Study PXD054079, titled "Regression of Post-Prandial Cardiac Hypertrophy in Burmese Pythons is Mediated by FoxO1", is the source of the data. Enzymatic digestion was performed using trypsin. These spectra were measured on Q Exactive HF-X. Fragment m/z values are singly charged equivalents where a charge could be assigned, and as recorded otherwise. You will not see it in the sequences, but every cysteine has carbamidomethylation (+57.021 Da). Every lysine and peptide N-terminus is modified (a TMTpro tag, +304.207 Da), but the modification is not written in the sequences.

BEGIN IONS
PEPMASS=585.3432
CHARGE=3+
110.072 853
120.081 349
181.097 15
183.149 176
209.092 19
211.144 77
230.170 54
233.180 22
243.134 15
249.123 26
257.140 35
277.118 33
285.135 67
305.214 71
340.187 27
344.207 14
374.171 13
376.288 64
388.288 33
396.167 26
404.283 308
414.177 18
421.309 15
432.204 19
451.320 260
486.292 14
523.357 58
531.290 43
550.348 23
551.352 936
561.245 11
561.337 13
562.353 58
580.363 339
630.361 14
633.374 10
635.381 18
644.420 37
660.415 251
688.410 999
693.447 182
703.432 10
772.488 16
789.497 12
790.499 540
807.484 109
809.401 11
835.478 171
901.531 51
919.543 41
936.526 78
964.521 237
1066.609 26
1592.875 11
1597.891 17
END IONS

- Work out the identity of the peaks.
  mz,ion
451.32,y(1)
580.36,y(2)
693.45,y(3)
790.50,y(4)
919.54,y(5)
1066.61,y(6)
404.28,b(1)
551.35,b(2)
688.41,b(3)
835.48,b(4)
964.52,b(5)
531.29,b(6) 2+
562.35,y(2)-H2O
772.49,y(4)-H2O
901.53,y(5)-H2O
376.29,a(1)
523.36,a(2)
660.42,a(3)
807.48,a(4)
936.53,a(5)
183.15,internal PL-CO
211.14,internal PL
243.13,internal LE
249.12,internal FE-CO
257.14,internal FH-CO
277.12,internal FE
285.14,internal FH
340.19,internal EPL
374.17,internal FEP
396.17,internal HFE-H2O
414.18,internal HFE
432.20,internal FHF
561.25,internal FHFE
110.07,imm H
120.08,imm F
305.21,intact tag

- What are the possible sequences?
  * VFHFEPLEK	99%

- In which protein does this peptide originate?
  Ubiquitin-like modifier-activating enzyme 6 (UBA6, A0A9F2KUC4), residues 265 to 273.

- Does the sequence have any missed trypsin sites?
  It has none.